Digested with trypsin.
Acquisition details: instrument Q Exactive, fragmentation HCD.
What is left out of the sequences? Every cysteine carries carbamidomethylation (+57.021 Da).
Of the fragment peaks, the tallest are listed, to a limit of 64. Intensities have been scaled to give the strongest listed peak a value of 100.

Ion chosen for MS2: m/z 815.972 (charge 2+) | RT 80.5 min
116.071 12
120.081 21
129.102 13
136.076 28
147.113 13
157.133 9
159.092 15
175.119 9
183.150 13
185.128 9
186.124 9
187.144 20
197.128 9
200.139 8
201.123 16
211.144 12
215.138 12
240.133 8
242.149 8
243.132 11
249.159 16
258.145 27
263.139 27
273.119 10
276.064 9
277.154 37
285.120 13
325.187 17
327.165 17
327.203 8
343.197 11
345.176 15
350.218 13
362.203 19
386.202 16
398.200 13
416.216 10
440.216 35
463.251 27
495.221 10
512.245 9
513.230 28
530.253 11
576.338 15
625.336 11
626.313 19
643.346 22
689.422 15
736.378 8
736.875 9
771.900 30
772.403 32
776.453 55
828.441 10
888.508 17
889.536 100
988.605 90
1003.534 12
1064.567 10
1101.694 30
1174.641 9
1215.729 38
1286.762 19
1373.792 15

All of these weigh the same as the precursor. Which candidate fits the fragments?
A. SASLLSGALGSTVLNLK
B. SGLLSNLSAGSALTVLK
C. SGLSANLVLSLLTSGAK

Answer: C
Looking at matched b and y ions, we get 1 for A, 3 for B and 17 for C.

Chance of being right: 99%
Fragment assignments:
129.102 y1-18
147.113 y1
187.144 internal LT-28
197.128 internal LT-18
200.139 y2-18
201.123 y2-17
215.138 internal LT
240.133 b3-18
258.145 b3
273.119 internal SAN
327.165 b4-18
327.203 internal NLV
345.176 b4
362.203 y4
386.202 internal LSAN
398.200 b5-18
416.216 b5
463.251 y5
512.245 b6-18
513.230 b6-17
530.253 b6
576.338 y6
625.336 b7-18
626.313 b7-17
643.346 b7
689.422 y7
776.453 y8
889.536 y9
988.605 y10
1101.694 y11
1215.729 y12
1286.762 y13
1373.792 y14